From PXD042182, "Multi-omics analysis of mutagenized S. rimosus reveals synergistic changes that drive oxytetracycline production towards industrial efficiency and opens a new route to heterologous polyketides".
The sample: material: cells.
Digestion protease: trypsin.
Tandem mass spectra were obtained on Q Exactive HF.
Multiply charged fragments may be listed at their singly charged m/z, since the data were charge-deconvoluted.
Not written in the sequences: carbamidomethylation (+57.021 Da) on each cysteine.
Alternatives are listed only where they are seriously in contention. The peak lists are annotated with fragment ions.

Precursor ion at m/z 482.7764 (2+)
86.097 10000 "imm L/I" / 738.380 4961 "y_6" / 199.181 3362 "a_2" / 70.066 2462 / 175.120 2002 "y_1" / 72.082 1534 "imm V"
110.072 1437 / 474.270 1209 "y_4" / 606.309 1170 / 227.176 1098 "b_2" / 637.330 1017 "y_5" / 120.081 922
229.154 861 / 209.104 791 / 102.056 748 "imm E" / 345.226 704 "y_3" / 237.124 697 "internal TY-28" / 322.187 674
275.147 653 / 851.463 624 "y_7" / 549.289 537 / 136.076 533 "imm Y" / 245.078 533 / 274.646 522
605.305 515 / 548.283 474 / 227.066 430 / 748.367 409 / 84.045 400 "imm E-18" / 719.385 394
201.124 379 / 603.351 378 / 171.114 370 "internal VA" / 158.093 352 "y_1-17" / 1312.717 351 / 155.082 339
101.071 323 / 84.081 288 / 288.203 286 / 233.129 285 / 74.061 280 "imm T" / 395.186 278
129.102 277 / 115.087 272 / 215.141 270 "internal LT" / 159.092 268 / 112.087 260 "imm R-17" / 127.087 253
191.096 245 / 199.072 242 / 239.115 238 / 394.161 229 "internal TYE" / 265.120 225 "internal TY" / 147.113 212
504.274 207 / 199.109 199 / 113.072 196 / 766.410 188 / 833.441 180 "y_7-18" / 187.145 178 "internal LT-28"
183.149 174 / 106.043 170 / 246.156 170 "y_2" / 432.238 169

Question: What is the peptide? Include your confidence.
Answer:
1) LLTYEVAR (confidence 99%)